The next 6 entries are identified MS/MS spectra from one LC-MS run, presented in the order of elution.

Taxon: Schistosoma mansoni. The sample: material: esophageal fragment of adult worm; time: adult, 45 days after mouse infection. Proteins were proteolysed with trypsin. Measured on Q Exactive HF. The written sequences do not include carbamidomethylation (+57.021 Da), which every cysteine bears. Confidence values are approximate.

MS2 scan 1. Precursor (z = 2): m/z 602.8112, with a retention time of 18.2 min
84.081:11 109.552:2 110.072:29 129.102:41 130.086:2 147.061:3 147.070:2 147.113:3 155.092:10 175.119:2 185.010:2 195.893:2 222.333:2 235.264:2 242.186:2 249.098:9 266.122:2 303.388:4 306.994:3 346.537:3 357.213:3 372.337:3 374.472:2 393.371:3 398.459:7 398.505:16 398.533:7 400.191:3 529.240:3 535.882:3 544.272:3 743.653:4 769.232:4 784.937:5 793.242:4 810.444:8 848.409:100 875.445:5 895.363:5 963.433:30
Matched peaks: 848.409 [y8]; 963.433 [y9]; 84.081 [K-NH3 immonium]; 357.213 [b3]; 242.186 [b2]; 175.119 [y1]
Possible peptides: {"IKDPSSTETAR": "85%", "something else": "15%"}
Modified residues: none; Chemical formula: C49H85N15O20; Explained intensity: 42%; Cleavages seen: 3 of 10; Residues the ladder does not order: I1-K2, P4-A10

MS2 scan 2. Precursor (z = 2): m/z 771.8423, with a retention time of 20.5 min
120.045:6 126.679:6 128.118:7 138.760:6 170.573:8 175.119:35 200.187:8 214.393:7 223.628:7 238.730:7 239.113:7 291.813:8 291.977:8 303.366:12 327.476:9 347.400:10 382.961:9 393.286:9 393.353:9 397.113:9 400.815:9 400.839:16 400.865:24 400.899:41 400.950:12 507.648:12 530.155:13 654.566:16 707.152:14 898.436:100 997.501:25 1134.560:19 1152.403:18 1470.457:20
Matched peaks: 898.436 [y7]; 175.119 [y1]; 997.501 [y8]; 1134.560 [y9]
Possible peptides: {"M(+15.99)CTHVTQHEIDR": "90%"}
Modified residues: oxidation on M1; Chemical formula: C61H99N21O22S2; Explained intensity: 34%; Cleavages seen: 4 of 11; Residues the ladder does not order: M1-T3, T6-D11

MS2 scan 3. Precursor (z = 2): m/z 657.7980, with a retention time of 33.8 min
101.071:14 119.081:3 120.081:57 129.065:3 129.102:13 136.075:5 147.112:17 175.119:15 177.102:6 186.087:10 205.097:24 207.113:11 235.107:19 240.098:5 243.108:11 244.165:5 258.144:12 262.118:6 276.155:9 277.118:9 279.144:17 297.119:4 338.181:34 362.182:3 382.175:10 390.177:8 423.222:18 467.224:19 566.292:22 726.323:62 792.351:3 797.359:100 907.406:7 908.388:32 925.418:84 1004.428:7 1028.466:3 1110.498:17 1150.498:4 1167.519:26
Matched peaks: 797.359 [y6]; 925.418 [y7]; 726.323 [y5]; 120.081 [F immonium]; 338.181 [y2]; 908.388 [y7-NH3]; 1167.519 [y10]; 205.097 [b2]; 566.292 [y4]; 467.224 [y3]; 1110.498 [y9]; 175.119 [y1]; 101.071 [Q immonium]; 243.108 [internal GGQ]; 186.087 [internal GQ]; 390.177 [b4]; 907.406 [y7-H2O]; 177.102 [a2]; 262.118 [b3]; 136.075 [Y immonium]; 1150.498 [y10-NH3]; 362.182 [a4]
Possible peptides: {"FGGQQACVEYR": "99%"}
Modified residues: only the fixed ones; Chemical formula: C56H83N17O18S; Explained intensity: 77%; Cleavages seen: 10 of 10; Residues the ladder does not order: none

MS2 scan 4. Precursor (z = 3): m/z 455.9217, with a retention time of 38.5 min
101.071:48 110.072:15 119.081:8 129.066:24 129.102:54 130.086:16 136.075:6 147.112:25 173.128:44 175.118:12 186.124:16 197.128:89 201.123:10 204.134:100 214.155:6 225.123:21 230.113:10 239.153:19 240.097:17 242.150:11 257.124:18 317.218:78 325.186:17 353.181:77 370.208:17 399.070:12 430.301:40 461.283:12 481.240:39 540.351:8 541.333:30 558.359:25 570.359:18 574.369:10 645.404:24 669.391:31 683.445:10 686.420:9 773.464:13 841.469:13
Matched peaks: 101.071 [Q immonium]; 173.128 [a2]; 645.404 [y6]; 773.464 [y7]; 461.283 [y4]; 175.118 [y1]; 201.123 [b2]; 574.369 [y5]
Possible peptides: {"TVTSGFQALTGKR": "90%"}
Modified residues: none; Chemical formula: C59H100N18O19; Explained intensity: 16%; Cleavages seen: 6 of 12; Residues the ladder does not order: T1-V2, T3-F6, T10-K12

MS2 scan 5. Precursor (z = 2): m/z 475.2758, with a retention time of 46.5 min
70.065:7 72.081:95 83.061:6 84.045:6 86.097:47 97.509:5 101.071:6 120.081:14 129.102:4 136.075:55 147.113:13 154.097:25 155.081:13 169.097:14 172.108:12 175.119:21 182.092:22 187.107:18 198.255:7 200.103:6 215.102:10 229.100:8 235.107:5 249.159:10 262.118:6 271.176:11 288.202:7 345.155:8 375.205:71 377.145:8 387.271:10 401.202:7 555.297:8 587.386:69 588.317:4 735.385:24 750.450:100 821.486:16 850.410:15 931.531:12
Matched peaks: 750.450 [y6]; 72.081 [V immonium]; 587.386 [y5]; 136.075 [Y immonium]; 86.097 [L/I immonium]; 182.092 [b2-H2O]; 175.119 [y1]; 187.107 [internal SV]; 821.486 [y7]; 169.097 [internal SV-H2O]; 172.108 [a2]; 271.176 [y2-NH3]; 387.271 [y3]; 345.155 [b3-H2O]; 288.202 [y2]; 101.071 [a1]; 84.045 [Q-NH3 immonium]; 200.103 [b2]; 235.107 [internal AY]
Possible peptides: {"QAYLSVLR": "99%"}
Modified residues: none; Chemical formula: C43H72N12O12; Explained intensity: 65%; Cleavages seen: 6 of 7; Residues the ladder does not order: L4-S5
Apparently also in the isolation window: VDFNVPMK/2 at m/z 475.24, with 147.113 [y1]; 215.102 [b2]; 375.205 [y3]; 588.317 [y5]; 735.385 [y6]; 850.410 [y7]

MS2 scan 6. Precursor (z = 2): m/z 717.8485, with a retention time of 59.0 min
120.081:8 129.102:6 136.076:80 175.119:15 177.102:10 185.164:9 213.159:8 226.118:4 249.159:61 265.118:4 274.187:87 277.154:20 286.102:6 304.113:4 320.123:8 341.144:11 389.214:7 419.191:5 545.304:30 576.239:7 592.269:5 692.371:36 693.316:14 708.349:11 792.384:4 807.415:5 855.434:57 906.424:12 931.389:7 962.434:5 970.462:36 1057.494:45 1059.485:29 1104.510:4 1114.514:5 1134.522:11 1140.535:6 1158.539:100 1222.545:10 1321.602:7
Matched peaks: 1158.539 [y10]; 274.187 [y2]; 136.076 [Y immonium]; 249.159 [a2]; 855.434 [y7]; 1057.494 [y9]; 692.371 [y6]; 970.462 [y8]; 545.304 [y5]; 277.154 [b2]; 175.119 [y1]; 120.081 [F immonium]; 1321.602 [y11]; 389.214 [y3]; 1140.535 [y10-H2O]; 286.102 [internal TSD-H2O]; 419.191 [internal FGVD]; 265.118 [internal YT]; 304.113 [internal TSD]
Possible peptides: {"LYTSDYFGVDVR": "99%"}
Modified residues: none; Chemical formula: C66H95N15O21; Explained intensity: 77%; Cleavages seen: 10 of 11; Residues the ladder does not order: G8-V9